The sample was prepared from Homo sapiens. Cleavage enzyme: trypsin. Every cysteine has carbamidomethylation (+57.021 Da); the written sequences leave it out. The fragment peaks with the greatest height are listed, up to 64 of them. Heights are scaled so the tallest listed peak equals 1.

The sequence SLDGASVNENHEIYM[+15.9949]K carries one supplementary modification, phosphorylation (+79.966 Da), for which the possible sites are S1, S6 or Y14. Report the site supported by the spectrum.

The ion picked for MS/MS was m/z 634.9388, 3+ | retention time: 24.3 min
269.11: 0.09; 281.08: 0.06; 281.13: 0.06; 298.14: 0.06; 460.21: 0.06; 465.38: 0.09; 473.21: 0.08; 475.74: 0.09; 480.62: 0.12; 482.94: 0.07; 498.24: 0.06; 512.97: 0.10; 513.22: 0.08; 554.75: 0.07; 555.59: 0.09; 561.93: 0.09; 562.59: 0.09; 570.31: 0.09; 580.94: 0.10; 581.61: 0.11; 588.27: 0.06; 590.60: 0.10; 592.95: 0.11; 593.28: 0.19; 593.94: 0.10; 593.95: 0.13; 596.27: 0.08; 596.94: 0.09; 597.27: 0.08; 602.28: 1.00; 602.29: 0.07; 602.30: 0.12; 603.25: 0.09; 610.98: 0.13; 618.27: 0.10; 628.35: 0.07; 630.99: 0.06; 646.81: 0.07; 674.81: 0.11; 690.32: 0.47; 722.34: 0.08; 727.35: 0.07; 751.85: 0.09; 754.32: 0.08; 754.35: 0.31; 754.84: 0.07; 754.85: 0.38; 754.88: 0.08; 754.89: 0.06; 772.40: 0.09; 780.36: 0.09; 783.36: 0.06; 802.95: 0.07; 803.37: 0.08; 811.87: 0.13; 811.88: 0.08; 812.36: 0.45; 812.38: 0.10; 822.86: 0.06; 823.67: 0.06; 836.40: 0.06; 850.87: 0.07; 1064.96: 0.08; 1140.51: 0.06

Agreement with y11²⁺ at 690.32, y13²⁺ at 754.35 and y14²⁺ at 811.87 is found for S1 but not for S6. The fragment evidence, y11²⁺ at 690.32, y13²⁺ at 754.35 and y14²⁺ at 811.87, agrees with S1 but not with Y14. S1 bears the modification, and the peptide is S[+79.9663]LDGASVNENHEIYM[+15.9949]K.

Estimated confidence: 99%
Ion assignments: y4 570.31, y6 836.40, y9²⁺ 597.27, y10²⁺ 646.81, y11²⁺ 690.32, y13²⁺ 754.35, y14²⁺ 811.87, y9-H2O²⁺ 588.27, y14-NH3²⁺ 803.37, b3-H3PO4 298.14, b6-H3PO4 513.22, b12-H3PO4²⁺ 618.27, b13-H3PO4²⁺ 674.81, prec-H3PO4³⁺ 602.28, y13²⁺+i 754.85